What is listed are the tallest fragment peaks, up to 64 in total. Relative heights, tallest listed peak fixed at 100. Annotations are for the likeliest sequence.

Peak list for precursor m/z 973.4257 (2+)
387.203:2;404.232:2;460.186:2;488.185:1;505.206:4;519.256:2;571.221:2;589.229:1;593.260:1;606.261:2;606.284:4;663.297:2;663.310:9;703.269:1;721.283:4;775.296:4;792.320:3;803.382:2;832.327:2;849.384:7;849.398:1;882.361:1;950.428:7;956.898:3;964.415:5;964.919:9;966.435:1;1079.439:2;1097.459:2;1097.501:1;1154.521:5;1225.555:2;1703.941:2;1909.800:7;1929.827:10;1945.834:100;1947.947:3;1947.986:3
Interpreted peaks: y3 = 404.232, y4 = 519.256, y5 = 606.284, y6 = 663.310, y7 = 849.384, y8 = 950.428, y9 = 1097.501, y10 = 1154.521, y11 = 1225.555, b4 = 505.206, b5 = 606.261, b6 = 721.283, b7 = 792.320, b10 = 1097.459, y3-NH3 = 387.203, b4-NH3 = 488.185, b5-NH3 = 589.229, b6-H2O = 703.269, b7-NH3 = 775.296, b8-NH3 = 832.327, b10-H2O = 1079.439, prec-H2O++ = 964.415, prec-NH3++ = 964.919, prec = 1945.834
Peptide call: QDNFTDAGFTWGSDQTR (confidence 0.99)
Modifications: none
Calculated monoisotopic mass: 1944.8238 Da
Precursor error: +6.7 ppm
Explained intensity: 82%
Backbone bonds with an ion: 11 of 16
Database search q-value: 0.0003
Observed mass: 1944.837 Da

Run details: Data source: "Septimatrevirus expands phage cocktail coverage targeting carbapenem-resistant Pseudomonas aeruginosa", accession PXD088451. Enzyme: trypsin. MS used: timsTOF HT.